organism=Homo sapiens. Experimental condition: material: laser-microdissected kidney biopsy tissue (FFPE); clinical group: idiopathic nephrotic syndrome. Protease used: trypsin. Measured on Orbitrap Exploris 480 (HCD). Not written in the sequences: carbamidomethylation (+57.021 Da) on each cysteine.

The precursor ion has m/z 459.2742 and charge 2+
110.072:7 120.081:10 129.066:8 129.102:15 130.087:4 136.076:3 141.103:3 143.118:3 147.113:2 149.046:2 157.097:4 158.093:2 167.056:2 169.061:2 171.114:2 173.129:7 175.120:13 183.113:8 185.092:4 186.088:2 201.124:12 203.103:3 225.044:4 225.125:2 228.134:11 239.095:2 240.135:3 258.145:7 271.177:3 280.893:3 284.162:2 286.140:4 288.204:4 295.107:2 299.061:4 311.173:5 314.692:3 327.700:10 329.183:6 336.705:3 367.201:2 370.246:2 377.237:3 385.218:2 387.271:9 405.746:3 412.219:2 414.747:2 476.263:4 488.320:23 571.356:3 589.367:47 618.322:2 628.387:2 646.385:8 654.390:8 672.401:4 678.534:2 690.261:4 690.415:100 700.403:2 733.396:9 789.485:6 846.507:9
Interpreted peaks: 175.12: y1, 288.20: y2, 387.27: y3, 488.32: y4, 589.37: y5, 690.42: y6, 789.49: y7, 846.51: y8, 129.07: b2, 228.13: b3, 329.18: b4, 158.09: y1-NH3, 271.18: y2-NH3, 370.25: y3-NH3, 571.36: y5-H2O, 672.40: y6-H2O, 336.71: y6-H2O++, 414.75: y8-H2O++, 311.17: b4-H2O, 412.22: b5-H2O, 129.10: int. GV-CO, 157.10: int. GV, 173.13: int. VT-CO, 183.11: int. VT-H2O, 185.09: int. TT-H2O, 201.12: int. VT, 203.10: int. TT, 240.14: int. GVT-H2O, 258.15: int. GVT
Candidates:
1. AGVTTTVLR: very strong, 99%
Mods: none; Chemical formula: C39H72N12O13; Calculated mass: 916.5342 Da; Precursor mass error: -0.4 ppm; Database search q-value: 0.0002; From protein: Protein-glutamine gamma-glutamyltransferase K (TGM1, P22735); Residues: 381-389; Species: Homo sapiens; Residues the ladder does not order: none